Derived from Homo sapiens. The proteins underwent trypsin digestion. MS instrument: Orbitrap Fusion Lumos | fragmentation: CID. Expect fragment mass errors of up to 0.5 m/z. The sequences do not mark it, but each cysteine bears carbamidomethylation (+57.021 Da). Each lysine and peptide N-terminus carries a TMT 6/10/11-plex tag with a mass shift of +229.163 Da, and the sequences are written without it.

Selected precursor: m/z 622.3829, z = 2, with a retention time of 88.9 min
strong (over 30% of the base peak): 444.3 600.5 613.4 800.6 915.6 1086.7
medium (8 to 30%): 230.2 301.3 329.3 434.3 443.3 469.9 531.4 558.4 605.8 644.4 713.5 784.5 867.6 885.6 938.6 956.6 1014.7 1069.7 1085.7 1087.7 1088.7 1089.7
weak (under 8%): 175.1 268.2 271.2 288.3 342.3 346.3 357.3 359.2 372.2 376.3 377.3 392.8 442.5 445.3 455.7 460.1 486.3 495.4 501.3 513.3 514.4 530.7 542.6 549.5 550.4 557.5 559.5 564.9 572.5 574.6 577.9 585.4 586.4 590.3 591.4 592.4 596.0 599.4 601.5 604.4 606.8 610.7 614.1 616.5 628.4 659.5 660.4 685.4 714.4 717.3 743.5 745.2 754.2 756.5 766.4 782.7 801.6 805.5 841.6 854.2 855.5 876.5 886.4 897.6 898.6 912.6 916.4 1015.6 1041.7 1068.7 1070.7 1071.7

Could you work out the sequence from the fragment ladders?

Charge 2+ and m/z 622.3829 put the neutral mass of the precursor at 1242.751 Da.

y series, reading in from the C-terminus, initial value water plus a proton (19.018):
y1 175.1: +156.1 = R
y2 288.3: +113.2 = L/I
y3 359.2: +70.9 = A
y5 531.4: +172.2 = possibly A + T, or D + G
y6 644.4: +113.0 = L/I
y7 743.5: +99.1 = V
y8 800.6: +57.1 = G
y9 915.6: +115.0 = D
MH+ - last y ion: 328.2 = V with the terminal +229.16

From the N-terminus, the b series, with one proton (1.007) as its origin:
b1 329.3: +328.3 = V with the terminal +229.16
b2 444.3: +115.0 = D
b3 501.3: +57.0 = G
b4 600.5: +99.2 = V
b5 713.5: +113.0 = L/I
b6 784.5: +71.0 = A
b7 885.6: +101.1 = T
b8 956.6: +71.0 = A
b9 1069.7: +113.1 = L/I
From the last b ion to the whole peptide (MH+, less water): 156.0 = R

Matched to VDGVIATAIR, 1242.750 Da calc. Caveat: nothing in these steps tells L from I.

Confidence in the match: almost certain, 99%
Peak annotations:
y1	175.1
y2	288.3
y3	359.2
y5	531.4
y6	644.4
y7	743.5
y8	800.6
y9	915.6
b1	329.3
b2	444.3
b3	501.3
b4	600.5
b5	713.5
b6	784.5
b7	885.6
b8	956.6
b9	1069.7
y2-NH3	271.2
y3-NH3	342.3
y4-NH3	443.3
y5-H2O	513.3
y9-H2O	897.6
y9-NH3	898.6
b7-H2O	867.6
b8-H2O	938.6
a1	301.3
a4	572.5
a9	1041.7
parent-H2O++	613.4
b2 isotope	445.3
b4 isotope	601.5
b5 isotope	714.4
y8 isotope	801.6
b7 isotope	886.4
y9 isotope	916.4
b9 isotope	1070.7